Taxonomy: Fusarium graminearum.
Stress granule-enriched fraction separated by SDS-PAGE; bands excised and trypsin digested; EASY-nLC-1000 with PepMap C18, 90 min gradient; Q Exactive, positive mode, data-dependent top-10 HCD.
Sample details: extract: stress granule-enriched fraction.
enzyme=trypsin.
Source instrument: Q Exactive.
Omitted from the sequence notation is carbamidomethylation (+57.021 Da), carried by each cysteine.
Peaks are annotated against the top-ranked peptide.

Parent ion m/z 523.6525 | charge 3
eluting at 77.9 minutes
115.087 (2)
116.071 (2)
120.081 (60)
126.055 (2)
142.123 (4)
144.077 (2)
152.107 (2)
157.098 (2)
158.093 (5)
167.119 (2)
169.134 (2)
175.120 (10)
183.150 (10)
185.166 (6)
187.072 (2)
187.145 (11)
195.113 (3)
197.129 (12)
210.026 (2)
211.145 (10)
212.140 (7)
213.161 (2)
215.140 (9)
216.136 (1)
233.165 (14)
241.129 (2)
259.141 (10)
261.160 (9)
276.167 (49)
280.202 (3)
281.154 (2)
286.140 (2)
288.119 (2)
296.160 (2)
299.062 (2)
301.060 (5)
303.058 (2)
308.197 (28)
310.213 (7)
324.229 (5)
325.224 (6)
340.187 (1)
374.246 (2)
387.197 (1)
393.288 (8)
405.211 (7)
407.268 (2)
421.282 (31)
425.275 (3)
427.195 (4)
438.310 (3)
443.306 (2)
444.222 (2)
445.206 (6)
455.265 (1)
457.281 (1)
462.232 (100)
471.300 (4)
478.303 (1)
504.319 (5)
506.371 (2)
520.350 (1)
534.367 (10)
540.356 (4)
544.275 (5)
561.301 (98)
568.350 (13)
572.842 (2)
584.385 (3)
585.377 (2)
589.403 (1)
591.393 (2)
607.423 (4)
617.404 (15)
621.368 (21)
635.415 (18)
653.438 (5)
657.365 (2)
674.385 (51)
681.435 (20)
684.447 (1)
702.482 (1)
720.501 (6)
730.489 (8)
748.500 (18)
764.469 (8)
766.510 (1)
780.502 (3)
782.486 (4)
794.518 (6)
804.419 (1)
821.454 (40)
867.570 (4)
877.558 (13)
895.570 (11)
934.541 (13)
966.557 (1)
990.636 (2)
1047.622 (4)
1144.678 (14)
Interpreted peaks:
120.081: Imm-F
157.098: int(VG)
158.093: y1-NH3
167.119: int(PP-CO)
175.120: y1
183.150: int(LP-CO)
185.166: int(LV-CO)
187.072: int(GE)
187.145: a2
195.113: int(PP)
197.129: b2-H2O
211.145: int(LP)
213.161: int(LV)
215.140: b2
233.165: int(LF-CO)
259.141: y2-NH3
261.160: int(LF)
276.167: y2
281.154: y5++
286.140: int(VGE)
288.119: int(GET)
308.197: int(LPP)
310.213: b3-H2O
324.229: int(PLL)
374.246: int(LLF)
387.197: y3-H2O
405.211: y3
407.268: b4-H2O
421.282: int(LPPL)
425.275: b4
444.222: y4-H2O
445.206: y4-NH3
462.232: y4
471.300: int(PLLF)
504.319: b5-H2O
544.275: y5-NH3
561.301: y5
568.350: int(PPLLF)
572.842: y10++
584.385: int(PLLFL)
607.423: a6
617.404: b6-H2O
621.368: y11++
635.415: b6
657.365: y6-NH3
674.385: y6
681.435: int(PPLLFL)
720.501: a7
730.489: b7-H2O
748.500: b7
821.454: y7
867.570: a8
877.558: b8-H2O
895.570: b8
934.541: y8
990.636: b9-H2O
1047.622: y9
1144.678: y10
Assignment: LTLPPLLFLVGETR
Probability: 99%
Modified residues: none; Elemental formula: C75H125N17O19; Theoretical neutral mass: 1567.9338 Da; Share of listed intensity explained: 87%; Bonds covered: 12 of 13; Protein: Tetrapyrrole biosynthesis uroporphyrinogen III synthase domain-containing protein (FUG_LOCUS356387, A0A2H3GIJ2); Position in protein: 174-187; Organism: Gibberella zeae; Observed mass: 1567.936 Da